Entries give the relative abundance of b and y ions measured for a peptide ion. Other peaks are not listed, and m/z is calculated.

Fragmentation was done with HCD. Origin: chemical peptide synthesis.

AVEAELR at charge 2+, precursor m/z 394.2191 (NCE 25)
617.3253:100 <y5>
171.1128:28 <b2>
488.2827:23 <y4>
288.2030:11 <y2>
175.1190:6 <y1>
417.2456:5 <y3>
358.7005:3 <y6 2+>
300.1554:3 <b3>
716.3937:2 <y6>
244.6450:1 <y4 2+>
309.1663:1 <y5 2+>
371.1925:1 <b4>

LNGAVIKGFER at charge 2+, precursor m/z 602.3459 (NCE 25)
545.8038:100 <y10 2+>
749.4304:99 <y6>
488.7823:95 <y9 2+>
508.2514:87 <y4>
175.1190:72 <y1>
636.3464:71 <y5>
848.4988:57 <y7>
976.5574:48 <y9>
455.2613:36 <b5>
228.1343:36 <b2>
356.1928:33 <b4>
285.1557:23 <b3>
460.2716:21 <y8 2+>
568.3453:13 <b6>
1029.5728:11 <b10>
515.2900:10 <b10 2+>
919.5359:9 <y8>
424.7531:9 <y7 2+>
696.4403:8 <b7>
304.1616:5 <y2>
451.2299:5 <y3>
753.4617:2 <b8>

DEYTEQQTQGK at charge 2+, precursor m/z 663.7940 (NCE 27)
919.4479:100 <y8>
245.0768:87 <b2>
818.4003:77 <y7>
541.7593:69 <y9 2+>
689.3577:43 <y6>
1082.5112:41 <y9>
433.2405:32 <y4>
204.1343:32 <y2>
408.1401:31 <b3>
561.2991:21 <y5>
332.1928:19 <y3>

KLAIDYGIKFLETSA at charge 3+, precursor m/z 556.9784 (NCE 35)
177.0870:100 <y2>
874.5033:35 <b8>
541.3344:32 <b5>
631.8790:19 <b11 2+>
575.3370:18 <b10 2+>
761.4192:17 <b7>
426.3075:15 <b4>
704.3978:12 <b6>
242.1863:11 <b2>
313.2234:9 <b3>
696.4003:9 <b12 2+>
278.1347:8 <y3>
1002.5983:6 <b9>
746.9241:4 <b13 2+>
795.4247:3 <y7>
908.5088:3 <y8>
1149.6666:2 <b10>
790.4401:2 <b14 2+>
407.1772:1 <y4>
501.8028:1 <b9 2+>
381.2133:1 <b7 2+>
271.1708:1 <b5 2+>
1262.7507:1 <b11>

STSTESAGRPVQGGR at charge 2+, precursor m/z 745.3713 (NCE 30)
492.7703:100 <y10 2+>
613.3416:75 <y6>
877.4010:43 <b9>
175.1190:19 <y1>
651.3315:17 <y13 2+>
1315.6237:14 <b14>
289.1619:12 <y3>
1201.5808:12 <b12>
417.2205:11 <y4>
189.0870:9 <b2>
607.8154:8 <y12 2+>
1073.5222:5 <b11>
506.2093:4 <b5>
449.2543:4 <y9 2+>
557.2916:4 <y11 2+>

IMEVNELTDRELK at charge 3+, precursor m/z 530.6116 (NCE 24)
673.3515:100 <y11 2+>
738.8718:68 <y12 2+>
245.1318:15 <b2>
608.8303:14 <y10 2+>
665.8190:11 <b11 2+>
147.1128:7 <y1>
559.2960:5 <y9 2+>
260.1969:5 <y2>
374.1744:4 <b3>
761.4152:3 <y6>
722.3610:2 <b12 2+>
502.2746:1 <y8 2+>
874.4993:1 <y7>